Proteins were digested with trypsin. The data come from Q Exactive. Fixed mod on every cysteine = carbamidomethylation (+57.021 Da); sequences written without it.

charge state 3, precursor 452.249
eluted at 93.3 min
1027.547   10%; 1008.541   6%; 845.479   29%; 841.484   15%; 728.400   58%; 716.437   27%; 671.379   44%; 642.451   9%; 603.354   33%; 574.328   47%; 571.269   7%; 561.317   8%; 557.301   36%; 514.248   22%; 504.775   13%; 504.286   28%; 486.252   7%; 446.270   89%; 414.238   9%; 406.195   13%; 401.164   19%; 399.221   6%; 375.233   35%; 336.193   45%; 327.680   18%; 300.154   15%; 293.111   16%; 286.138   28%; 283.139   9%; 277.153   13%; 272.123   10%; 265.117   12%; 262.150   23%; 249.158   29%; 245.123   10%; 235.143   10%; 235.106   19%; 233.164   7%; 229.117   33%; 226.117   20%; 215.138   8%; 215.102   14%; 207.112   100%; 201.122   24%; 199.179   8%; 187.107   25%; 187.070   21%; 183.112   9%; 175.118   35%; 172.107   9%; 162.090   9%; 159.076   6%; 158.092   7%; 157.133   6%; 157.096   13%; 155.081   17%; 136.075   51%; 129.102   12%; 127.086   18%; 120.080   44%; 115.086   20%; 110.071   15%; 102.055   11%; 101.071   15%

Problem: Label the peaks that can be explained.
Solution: 175.118: y(1) +R, 262.150: y(2) +S, 375.233: y(3) +L, 446.270: y(4) +A, 574.328: y(5) +Q, 671.379: y(6) +P, 336.193: y(6)++, 728.400: y(7) +G, 841.484: y(8) +I, 1027.547: y(10) +GE, 229.117: b(2) +ID, 514.248: b(5) +VGE, 158.092: y(1)-NH3, 245.123: y(2)-NH3, 557.301: y(5)-NH3, 327.680: y(6)-NH3++, 201.122: a(2), 486.252: a(5), 272.123: internal DVG, 283.139: internal GPQ, 286.138: internal VGE, 300.154: internal GEI, 399.221: internal VGEI, 401.164: internal DVGE, 101.071: Imm-Q, 102.055: Imm-E

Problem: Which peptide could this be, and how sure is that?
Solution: IDVGEIGPQALSR [99%]
Likely co-fragmented peptide: SFLYEIVSNKR (3+), giving 235.106: b(2), 504.286: y(4), 603.354: y(5), 716.437: y(6), 845.479: y(7), 1008.541: y(8)